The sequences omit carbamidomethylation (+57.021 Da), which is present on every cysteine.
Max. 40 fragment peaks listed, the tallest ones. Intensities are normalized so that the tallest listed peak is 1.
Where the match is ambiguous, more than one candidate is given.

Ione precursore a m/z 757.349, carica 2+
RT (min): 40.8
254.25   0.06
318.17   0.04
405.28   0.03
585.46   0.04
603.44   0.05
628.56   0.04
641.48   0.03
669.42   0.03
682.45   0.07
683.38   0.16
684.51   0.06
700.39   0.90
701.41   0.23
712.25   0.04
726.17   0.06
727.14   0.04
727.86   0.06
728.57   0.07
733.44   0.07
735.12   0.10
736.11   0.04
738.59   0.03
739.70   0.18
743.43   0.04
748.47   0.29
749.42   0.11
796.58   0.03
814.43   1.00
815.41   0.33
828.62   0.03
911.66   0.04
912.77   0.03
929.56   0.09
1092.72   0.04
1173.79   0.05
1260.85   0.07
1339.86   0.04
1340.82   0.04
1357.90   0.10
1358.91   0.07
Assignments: y7 814.43, b6 700.39, y7 iso1 815.41, parent-H2O++ 748.47, b6 iso1 701.41, b6-NH3 683.38, y12 1357.90, y8 or b9 929.56, b6-H2O 682.45, y11 1260.85, y12 iso1 1358.91, b2 254.25, b6-NH3 iso1 684.51, y10 1173.79, b10 1092.72, y6 743.43, y2-NH3 318.17, y3-NH3 405.28, y7-H2O 796.58, b8 828.62, y5-NH3 669.42
Top hit: RPSPFDAGTYSCR, probability 99%
PTMs: only the fixed ones
Chemical formula: C64H96N20O21S
Share of listed intensity explained: 77%
Bonds covered: 7 of 12
Measured neutral mass: 1512.683 Da
Order not shown by the fragments: P4-D6, T9-Y10, S11-R13

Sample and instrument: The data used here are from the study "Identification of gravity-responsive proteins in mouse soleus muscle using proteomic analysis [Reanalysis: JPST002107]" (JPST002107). The sample material stems from Mus musculus. The digest was prepared with trypsin. Spectra from LTQ Orbitrap Elite, fragmentation method CID. Fragment tolerance: 0.5 m/z.